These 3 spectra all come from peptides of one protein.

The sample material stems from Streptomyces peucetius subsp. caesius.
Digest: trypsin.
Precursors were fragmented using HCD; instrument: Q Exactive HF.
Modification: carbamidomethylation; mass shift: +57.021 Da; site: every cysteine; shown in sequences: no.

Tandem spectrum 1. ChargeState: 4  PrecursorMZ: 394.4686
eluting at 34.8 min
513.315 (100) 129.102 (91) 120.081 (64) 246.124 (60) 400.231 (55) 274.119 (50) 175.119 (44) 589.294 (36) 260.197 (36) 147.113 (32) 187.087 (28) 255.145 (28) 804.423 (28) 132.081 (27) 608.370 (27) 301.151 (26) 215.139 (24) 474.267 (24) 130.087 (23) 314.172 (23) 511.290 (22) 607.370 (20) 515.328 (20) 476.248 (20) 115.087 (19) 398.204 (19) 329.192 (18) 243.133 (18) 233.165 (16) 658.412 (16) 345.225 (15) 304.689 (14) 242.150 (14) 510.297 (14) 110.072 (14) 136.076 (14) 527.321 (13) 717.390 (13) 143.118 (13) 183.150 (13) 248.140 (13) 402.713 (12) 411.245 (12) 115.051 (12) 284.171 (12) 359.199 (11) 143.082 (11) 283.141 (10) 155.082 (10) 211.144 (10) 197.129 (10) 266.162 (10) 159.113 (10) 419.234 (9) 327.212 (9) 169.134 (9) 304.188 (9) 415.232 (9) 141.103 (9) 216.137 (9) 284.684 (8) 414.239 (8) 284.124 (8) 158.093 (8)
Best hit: KGDPILFSKDEGIR
ID confidence: 0.99
What each peak is:
513.315 (100)(none) 129.102 (91)(none) 120.081 (64)(F immonium) 246.124 (60)(none) 400.231 (55)(none) 274.119 (50)(none) 175.119 (44)(y1) 589.294 (36)(y5) 260.197 (36)(none) 147.113 (32)(none) 187.087 (28)(none) 255.145 (28)(none) 804.423 (28)(y7) 132.081 (27)(none) 608.370 (27)(none) 301.151 (26)(b3) 215.139 (24)(none) 474.267 (24)(y4) 130.087 (23)(none) 314.172 (23)(none) 511.290 (22)(b5) 607.370 (20)(none) 515.328 (20)(none) 476.248 (20)(y8(2+)) 115.087 (19)(none) 398.204 (19)(b4) 329.192 (18)(none) 243.133 (18)(none) 233.165 (16)(none) 658.412 (16)(none) 345.225 (15)(y3) 304.689 (14)(none) 242.150 (14)(none) 510.297 (14)(none) 110.072 (14)(none) 136.076 (14)(none) 527.321 (13)(none) 717.390 (13)(y6) 143.118 (13)(none) 183.150 (13)(none) 248.140 (13)(none) 402.713 (12)(y7(2+)) 411.245 (12)(none) 115.051 (12)(none) 284.171 (12)(none) 359.199 (11)(y6(2+)) 143.082 (11)(none) 283.141 (10)(b3-H2O) 155.082 (10)(none) 211.144 (10)(none) 197.129 (10)(none) 266.162 (10)(none) 159.113 (10)(none) 419.234 (9)(none) 327.212 (9)(y3-H2O) 169.134 (9)(none) 304.188 (9)(none) 415.232 (9)(none) 141.103 (9)(none) 216.137 (9)(none) 284.684 (8)(none) 414.239 (8)(none) 284.124 (8)(b3-NH3) 158.093 (8)(y1-NH3)

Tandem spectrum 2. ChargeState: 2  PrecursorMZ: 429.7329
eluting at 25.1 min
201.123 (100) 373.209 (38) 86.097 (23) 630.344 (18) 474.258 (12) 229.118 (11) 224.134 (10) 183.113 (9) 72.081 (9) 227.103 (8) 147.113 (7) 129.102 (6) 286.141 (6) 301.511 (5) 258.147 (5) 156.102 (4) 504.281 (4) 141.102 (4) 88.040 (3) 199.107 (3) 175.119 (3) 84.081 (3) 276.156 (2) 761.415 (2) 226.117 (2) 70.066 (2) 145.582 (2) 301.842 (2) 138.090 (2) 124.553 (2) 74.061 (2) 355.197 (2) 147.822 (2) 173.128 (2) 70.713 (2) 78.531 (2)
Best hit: DLGVTPEK
ID confidence: 0.99
What each peak is:
201.123 (100)(a2) 373.209 (38)(y3) 86.097 (23)(L/I immonium) 630.344 (18)(y6) 474.258 (12)(y4) 229.118 (11)(b2) 224.134 (10)(none) 183.113 (9)(none) 72.081 (9)(V immonium) 227.103 (8)(int(PE)) 147.113 (7)(y1) 129.102 (6)(y1-H2O) 286.141 (6)(b3) 301.511 (5)(none) 258.147 (5)(a3) 156.102 (4)(none) 504.281 (4)(none) 141.102 (4)(none) 88.040 (3)(a1) 199.107 (3)(int(TP)) 175.119 (3)(none) 84.081 (3)(K-NH3 immonium) 276.156 (2)(y2) 761.415 (2)(none) 226.117 (2)(none) 70.066 (2)(P immonium) 145.582 (2)(none) 301.842 (2)(none) 138.090 (2)(none) 124.553 (2)(none) 74.061 (2)(T immonium) 355.197 (2)(y3-H2O) 147.822 (2)(none) 173.128 (2)(none) 70.713 (2)(none) 78.531 (2)(none)

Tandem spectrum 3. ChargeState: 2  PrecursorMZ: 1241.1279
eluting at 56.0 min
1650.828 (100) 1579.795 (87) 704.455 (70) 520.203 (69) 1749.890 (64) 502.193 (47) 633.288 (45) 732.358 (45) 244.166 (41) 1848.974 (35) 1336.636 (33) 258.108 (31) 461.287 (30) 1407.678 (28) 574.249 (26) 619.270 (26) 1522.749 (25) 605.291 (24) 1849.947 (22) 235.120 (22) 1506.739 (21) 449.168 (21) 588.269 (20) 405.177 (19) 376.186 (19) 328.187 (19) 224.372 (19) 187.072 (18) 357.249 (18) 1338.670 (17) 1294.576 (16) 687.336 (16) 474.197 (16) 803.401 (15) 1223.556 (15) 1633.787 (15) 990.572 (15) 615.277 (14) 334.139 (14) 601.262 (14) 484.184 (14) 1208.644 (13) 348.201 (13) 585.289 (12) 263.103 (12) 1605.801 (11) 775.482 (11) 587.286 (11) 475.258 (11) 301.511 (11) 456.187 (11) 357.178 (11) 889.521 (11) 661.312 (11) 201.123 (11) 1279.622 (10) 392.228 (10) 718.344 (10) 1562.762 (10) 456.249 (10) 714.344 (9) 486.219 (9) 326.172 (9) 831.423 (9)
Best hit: AGEFDIVVAGGQESMTNAPHLLPK
ID confidence: 0.99
What each peak is:
1650.828 (100)(y16) 1579.795 (87)(y15) 704.455 (70)(none) 520.203 (69)(b5) 1749.890 (64)(y17) 502.193 (47)(b5-H2O) 633.288 (45)(b6) 732.358 (45)(b7) 244.166 (41)(y2) 1848.974 (35)(y18) 1336.636 (33)(none) 258.108 (31)(b3) 461.287 (30)(int(PHLL)) 1407.678 (28)(none) 574.249 (26)(none) 619.270 (26)(none) 1522.749 (25)(none) 605.291 (24)(a6) 1849.947 (22)(none) 235.120 (22)(int(PH)) 1506.739 (21)(none) 449.168 (21)(int(GEFD)) 588.269 (20)(none) 405.177 (19)(b4) 376.186 (19)(int(FDI)) 328.187 (19)(int(DIV)) 224.372 (19)(none) 187.072 (18)(int(GE)) 357.249 (18)(y3) 1338.670 (17)(none) 1294.576 (16)(none) 687.336 (16)(none) 474.197 (16)(none) 803.401 (15)(none) 1223.556 (15)(none) 1633.787 (15)(y16-NH3) 990.572 (15)(y9) 615.277 (14)(b6-H2O) 334.139 (14)(int(GEF)) 601.262 (14)(none) 484.184 (14)(none) 1208.644 (13)(y11) 348.201 (13)(int(PHL)) 585.289 (12)(none) 263.103 (12)(int(FD)) 1605.801 (11)(none) 775.482 (11)(y7) 587.286 (11)(none) 475.258 (11)(int(FDIV)) 301.511 (11)(none) 456.187 (11)(none) 357.178 (11)(none) 889.521 (11)(y8) 661.312 (11)(none) 201.123 (11)(none) 1279.622 (10)(none) 392.228 (10)(none) 718.344 (10)(none) 1562.762 (10)(y15-NH3) 456.249 (10)(none) 714.344 (9)(b7-H2O) 486.219 (9)(none) 326.172 (9)(none) 831.423 (9)(b8)

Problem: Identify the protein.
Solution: Probable acetyl-CoA acetyltransferase (OGH68_25190, A0ABY6IBR1).

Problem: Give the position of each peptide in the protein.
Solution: AGEFDIVVAGGQESMTNAPHLLPK (109-132), KGDPILFSKDEGIR (213-226), DLGVTPEK (335-342).

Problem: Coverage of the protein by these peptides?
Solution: Covered residues: 46/400 (12%).